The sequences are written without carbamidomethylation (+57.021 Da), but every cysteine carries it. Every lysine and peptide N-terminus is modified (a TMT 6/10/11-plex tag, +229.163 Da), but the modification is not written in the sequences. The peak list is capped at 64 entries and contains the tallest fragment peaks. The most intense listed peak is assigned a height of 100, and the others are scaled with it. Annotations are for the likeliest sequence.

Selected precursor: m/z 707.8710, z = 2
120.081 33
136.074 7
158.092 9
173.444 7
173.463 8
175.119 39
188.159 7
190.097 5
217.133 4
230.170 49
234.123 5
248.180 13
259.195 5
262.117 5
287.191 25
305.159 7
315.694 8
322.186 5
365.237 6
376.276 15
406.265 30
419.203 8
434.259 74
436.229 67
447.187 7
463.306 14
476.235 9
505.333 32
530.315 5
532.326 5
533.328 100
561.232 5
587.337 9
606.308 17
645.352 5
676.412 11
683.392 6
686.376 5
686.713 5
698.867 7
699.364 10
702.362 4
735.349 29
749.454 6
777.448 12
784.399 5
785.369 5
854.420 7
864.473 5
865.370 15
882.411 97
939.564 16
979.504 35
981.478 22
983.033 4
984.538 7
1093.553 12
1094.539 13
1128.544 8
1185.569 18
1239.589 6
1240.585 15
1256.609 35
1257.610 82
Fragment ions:
y1 +R 175.12
y2 +F 322.19
y3 +N 436.23
y7 882.41
y8 +V 981.48
y9 +F 1128.54
b1 +G 287.19
b2 +F 434.26
b3 +V 533.33
b5 +PF 777.45
b6 +S 864.47
b7 +D 979.50
b8 +N 1093.55
y1-17 158.09
y2-17 305.16
y3-17 419.20
a1 259.20
a2 406.27
a3 505.33
a5 749.45
parent-18^2 698.87
internal-NF-28 234.12
internal-NF 262.12
internal-PFSD 447.19
internal-PFSDN 561.23
imm. F 120.08
tag ion 230.17
parent-18^2+i 699.36
Best match: GFVPFSDNFR
Certainty: almost certain
Mods: only the fixed ones; Explained intensity: 63%; Backbone bonds with an ion: 8 of 9; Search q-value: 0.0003; Precursor neutral mass: 1413.727 Da; Order taken from the database: P4-F5

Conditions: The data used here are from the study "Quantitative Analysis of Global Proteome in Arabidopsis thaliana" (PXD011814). Sampled organism(s): Arabidopsis thaliana. Recorded for this sample: material: seedling. The digestion used trypsin. Run on Q Exactive, fragmented with HCD.